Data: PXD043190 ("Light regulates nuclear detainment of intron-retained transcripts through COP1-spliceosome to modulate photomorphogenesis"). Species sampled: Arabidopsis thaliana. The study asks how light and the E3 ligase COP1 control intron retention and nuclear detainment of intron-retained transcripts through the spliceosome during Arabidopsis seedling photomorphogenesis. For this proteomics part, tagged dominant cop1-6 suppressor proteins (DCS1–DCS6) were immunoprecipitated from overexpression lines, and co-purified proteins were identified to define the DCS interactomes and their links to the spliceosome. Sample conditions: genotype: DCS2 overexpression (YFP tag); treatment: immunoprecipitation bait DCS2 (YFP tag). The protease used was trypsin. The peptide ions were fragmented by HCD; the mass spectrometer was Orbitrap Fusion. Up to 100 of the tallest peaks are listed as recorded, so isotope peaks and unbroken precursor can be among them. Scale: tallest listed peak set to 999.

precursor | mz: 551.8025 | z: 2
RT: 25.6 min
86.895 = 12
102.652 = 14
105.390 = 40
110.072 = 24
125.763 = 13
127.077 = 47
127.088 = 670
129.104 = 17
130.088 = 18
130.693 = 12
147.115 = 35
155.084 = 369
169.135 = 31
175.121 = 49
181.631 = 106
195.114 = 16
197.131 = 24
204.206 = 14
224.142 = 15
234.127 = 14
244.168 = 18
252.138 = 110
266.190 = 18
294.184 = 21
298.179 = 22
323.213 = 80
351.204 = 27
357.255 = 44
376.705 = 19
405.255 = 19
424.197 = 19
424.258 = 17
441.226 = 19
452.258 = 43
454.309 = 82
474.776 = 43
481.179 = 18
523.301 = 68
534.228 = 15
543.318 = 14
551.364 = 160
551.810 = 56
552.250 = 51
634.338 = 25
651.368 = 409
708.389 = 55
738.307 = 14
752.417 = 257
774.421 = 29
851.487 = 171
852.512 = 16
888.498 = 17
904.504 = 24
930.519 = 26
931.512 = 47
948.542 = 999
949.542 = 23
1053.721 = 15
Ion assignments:
110.07	imm(H)
127.09	a2
155.08	b2
169.14	internal-PV-CO
175.12	y1
195.11	internal-PP
197.13	internal-PV
224.14	a3
234.13	b3-H2O
252.14	b3
294.18	internal-PPV
298.18	internal-PVT
323.21	a4
351.20	b4
424.20	y3-NH3
441.23	y3
452.26	b5
474.78	y8++
523.30	y9++
551.81	prec++
634.34	y5-NH3
651.37	y5
752.42	y6
851.49	y7
931.51	y8-NH3
948.54	y8
949.54	y8 isotope
Proposed sequence: GPPVTPLHER
Confidence: confident
Modified residues: none; Elemental formula: C49H79N15O14; Monoisotopic mass: 1101.5931 Da; Precursor error: -2.4 ppm; Bonds covered: 7 of 9; Protein: Ethanolamine-phosphate cytidylyltransferase (PECT1, Q9ZVI9); Protein positions: 99-108; Taxon: Arabidopsis thaliana; Observed mass: 1101.590 Da; Order not fixed by the main ion series: P6-L7, H8-E9